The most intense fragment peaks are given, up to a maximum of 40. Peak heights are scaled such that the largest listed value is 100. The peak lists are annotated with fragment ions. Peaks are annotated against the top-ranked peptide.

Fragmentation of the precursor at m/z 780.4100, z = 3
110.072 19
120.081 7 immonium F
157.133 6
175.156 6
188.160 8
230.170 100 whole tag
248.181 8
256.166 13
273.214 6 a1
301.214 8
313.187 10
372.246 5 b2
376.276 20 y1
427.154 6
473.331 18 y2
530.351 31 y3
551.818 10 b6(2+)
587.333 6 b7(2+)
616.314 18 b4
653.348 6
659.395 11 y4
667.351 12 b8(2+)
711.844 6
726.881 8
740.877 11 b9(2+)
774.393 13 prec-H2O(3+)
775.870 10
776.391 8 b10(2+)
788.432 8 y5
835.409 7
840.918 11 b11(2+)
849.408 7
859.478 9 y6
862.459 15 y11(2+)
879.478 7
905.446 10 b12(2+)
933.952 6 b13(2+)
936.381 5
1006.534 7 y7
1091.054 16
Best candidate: [+229.1629]-AAEDK[+229.1629]EAC[+57.0215]FAEEGPK[+229.1629], 99%
Mods: a TMT 6/10/11-plex tag on the N-terminus, a TMT 6/10/11-plex tag on K5, carbamidomethylation on C8 and a TMT 6/10/11-plex tag on K15
Backbone bonds with an ion: 11 of 14
Taxon: Felis catus
Precursor neutral mass: 2338.208 Da
Peptide ends: one end was not made by the enzyme
Residues the ladder does not order: A1-A2, E3-D4, K5-E6

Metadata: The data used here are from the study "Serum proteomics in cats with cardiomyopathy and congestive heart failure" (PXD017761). Sample origin: Felis catus. Conditions of this sample: material: serum. Protease used: trypsin. Measured on Q Exactive.